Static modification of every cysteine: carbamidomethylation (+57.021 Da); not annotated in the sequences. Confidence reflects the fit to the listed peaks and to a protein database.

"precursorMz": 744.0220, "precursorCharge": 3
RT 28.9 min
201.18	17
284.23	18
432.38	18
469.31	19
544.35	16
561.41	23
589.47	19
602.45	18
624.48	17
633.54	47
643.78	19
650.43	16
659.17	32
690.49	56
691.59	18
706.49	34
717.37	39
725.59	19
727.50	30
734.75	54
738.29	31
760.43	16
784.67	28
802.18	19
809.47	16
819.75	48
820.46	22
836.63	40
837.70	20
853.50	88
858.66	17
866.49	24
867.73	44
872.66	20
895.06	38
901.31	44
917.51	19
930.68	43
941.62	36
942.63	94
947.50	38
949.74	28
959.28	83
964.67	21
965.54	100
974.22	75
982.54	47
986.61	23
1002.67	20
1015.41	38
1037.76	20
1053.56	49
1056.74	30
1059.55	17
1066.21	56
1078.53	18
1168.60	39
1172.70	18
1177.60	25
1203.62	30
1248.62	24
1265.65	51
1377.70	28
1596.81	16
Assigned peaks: 965.54 b10, 853.50 y7, 1066.21 y20++, 690.49 y6, 1265.65 y11, 1053.56 y9, 982.54 y8, 633.54 y11++, 867.73 y15++, 836.63 b9, 1168.60 y10, 947.50 b10-H2O, 941.62 b18-H2O++, 738.29 precursor-H2O+++, 1377.70 b14, 1177.60 b12, 1248.62 b13, 561.41 y5, 964.67 y17-H2O++ or y8-H2O, 1037.76 y19++, 837.70 b9 isotope, 589.47 b12++, 691.59 y6 isotope, 432.38 y4, 858.66 y15-H2O++, 624.48 y11-H2O++, 201.18 y2-NH3, 544.35 y5-NH3, 1596.81 y14
Best hit: VGAGIVHDSEPDAEYEETLAK (near certain, 99%)
Modified residues: none
Explained intensity: 48%
Bond coverage: 13 of 20
Neutral mass: 2229.044 Da

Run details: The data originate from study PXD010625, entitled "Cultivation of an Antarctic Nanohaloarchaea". Sample details: run type: fraction series; organism: Candidatus Nanohaloarchaeum antarcticus with Halorubrum lacusprofundi (enrichment co-culture); material: cells (whole cell protein extract); extract: SDS-PAGE gel slice, in-gel trypsin digest; fraction: gel slice 52-95 kDa. The enzyme used for digestion was trypsin. Acquisition was done on Orbitrap Fusion Lumos. Fragment masses are of low resolution, good to about 0.5 m/z.